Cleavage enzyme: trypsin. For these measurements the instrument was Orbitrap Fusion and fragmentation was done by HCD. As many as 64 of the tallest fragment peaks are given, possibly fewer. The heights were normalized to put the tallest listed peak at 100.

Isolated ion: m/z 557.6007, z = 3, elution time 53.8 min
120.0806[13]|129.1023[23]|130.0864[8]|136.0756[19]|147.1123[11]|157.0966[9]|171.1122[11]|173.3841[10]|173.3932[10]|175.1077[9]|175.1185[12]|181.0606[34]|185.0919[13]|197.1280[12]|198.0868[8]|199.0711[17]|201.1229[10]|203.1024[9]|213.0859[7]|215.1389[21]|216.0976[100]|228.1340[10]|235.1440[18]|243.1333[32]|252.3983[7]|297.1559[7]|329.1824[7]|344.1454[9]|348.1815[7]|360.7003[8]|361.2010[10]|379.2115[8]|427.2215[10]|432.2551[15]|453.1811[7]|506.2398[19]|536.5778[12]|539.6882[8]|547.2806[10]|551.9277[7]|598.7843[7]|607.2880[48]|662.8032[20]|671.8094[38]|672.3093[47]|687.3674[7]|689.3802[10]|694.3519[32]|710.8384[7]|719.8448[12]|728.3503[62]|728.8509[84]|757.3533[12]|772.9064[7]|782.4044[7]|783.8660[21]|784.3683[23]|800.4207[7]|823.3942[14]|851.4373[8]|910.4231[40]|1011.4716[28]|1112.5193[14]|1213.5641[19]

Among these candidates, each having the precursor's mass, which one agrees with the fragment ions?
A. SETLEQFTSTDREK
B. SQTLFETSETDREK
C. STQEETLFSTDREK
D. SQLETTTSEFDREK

The answer is D, SQLETTTSEFDREK. Compare the matched b and y ions: 3 for A, 5 for B, 3 for C and 15 for D.

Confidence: near certain, 99%
Peak identities: y1 147.1123 | y3 432.2551 | y4 547.2806 | y5 694.3519 | y6 823.3942 | y7 910.4231 | y8 1011.4716 | y8++ 506.2398 | y9 1112.5193 | y10 1213.5641 | y10++ 607.2880 | y11++ 671.8094 | y12++ 728.3503 | b2 216.0976 | b3 329.1824 | y1-H2O 129.1023 | y1-NH3 130.0864 | y11-H2O++ 662.8032 | y13-NH3++ 783.8660 | b2-H2O 198.0868 | b2-NH3 199.0711 | parent-NH3+++ 551.9277 | internal TT-CO 175.1077 | internal TT-H2O 185.0919 | internal TT 203.1024 | internal LE-CO 215.1389 | internal LE 243.1333 | imm F 120.0806 | y11++ isotope 672.3093 | y12++ isotope 728.8509 | y13-NH3++ isotope 784.3683